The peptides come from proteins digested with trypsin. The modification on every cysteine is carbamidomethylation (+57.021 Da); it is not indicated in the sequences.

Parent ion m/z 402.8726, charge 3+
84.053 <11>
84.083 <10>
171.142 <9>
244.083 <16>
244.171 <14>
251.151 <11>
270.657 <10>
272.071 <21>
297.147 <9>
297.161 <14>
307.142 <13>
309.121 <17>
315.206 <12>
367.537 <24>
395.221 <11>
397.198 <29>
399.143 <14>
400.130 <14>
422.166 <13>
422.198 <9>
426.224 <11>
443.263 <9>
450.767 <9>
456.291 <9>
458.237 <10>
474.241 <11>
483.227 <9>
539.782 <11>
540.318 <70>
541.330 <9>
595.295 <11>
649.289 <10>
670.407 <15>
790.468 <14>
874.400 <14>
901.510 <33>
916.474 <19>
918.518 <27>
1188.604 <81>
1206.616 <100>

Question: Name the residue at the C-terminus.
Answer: The residue is lysine (K).

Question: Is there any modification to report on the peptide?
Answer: No, none.

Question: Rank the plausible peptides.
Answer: QCQLHPQAPK
Estimated probability: 0.99

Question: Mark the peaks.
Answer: precursor 1206.616; y5 540.318; y8-17 901.510; precursor-17^3+ 397.198; y8 918.518; b2-17 272.071; y7 790.468; int PQA 297.161; b7-18 874.400; y2 244.171; b3-18 399.143; b3-17 400.130; y3 315.206; y9^2+ 539.782; y5^2+ 270.657; immonium K-17 84.083; b5-18 649.289; y4 443.263

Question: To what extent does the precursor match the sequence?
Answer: The calculated m/z is 402.8731, so the error is -1.3 ppm.

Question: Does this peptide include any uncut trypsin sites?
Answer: It has none.

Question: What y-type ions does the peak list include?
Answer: y2, y3, y4, y5, y7, y8 and y9.